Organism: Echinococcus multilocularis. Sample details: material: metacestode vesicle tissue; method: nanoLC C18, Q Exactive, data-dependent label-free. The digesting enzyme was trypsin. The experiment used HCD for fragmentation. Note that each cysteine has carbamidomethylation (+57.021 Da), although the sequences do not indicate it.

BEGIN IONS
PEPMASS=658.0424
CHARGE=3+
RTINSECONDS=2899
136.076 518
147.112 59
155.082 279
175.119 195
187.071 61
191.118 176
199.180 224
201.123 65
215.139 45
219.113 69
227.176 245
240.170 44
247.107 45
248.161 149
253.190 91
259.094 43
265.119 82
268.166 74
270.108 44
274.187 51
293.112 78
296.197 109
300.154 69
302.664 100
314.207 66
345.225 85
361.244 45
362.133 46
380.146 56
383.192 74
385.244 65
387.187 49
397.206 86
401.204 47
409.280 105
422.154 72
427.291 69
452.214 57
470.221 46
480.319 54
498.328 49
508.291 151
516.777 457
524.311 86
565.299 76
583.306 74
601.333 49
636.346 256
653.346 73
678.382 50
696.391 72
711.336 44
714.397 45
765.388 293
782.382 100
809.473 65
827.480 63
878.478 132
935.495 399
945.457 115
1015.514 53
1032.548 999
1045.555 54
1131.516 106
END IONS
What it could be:
1. ILLSLADTIPGLEQYAVR, good, 95%
Molecular formula: C90H150N22O27 | Explained intensity: 69% | Backbone bonds with an ion: 12 of 17 | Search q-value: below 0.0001 | Source protein: T-complex protein 1 subunit theta (EmuJ_000683800, A0A068YAT9) | Residues: 422-439
Fragment matches: imm(Y) (136.076) | internal PG (155.082) | y1 (175.119) | internal AD (187.071) | a2 (199.180) | internal LS (201.123) | internal TI (215.139) | b2 (227.176) | internal IPG (268.166) | y2 (274.187) | internal LLS-18 (296.197) | internal LAD (300.154) | internal LLS (314.207) | y3 (345.225) | internal LSLA (385.244) | internal SLAD (387.187) | internal PGLE (397.206) | internal LADT (401.204) | b4-18 (409.280) | b4 (427.291) | y4 (508.291) | y9^2+ (516.777) | y5 (636.346) | y6 (765.388) | b8-18 (809.473) | b8 (827.480) | y7 (878.478) | y8 (935.495) | y9-17 (1015.514) | y9 (1032.548)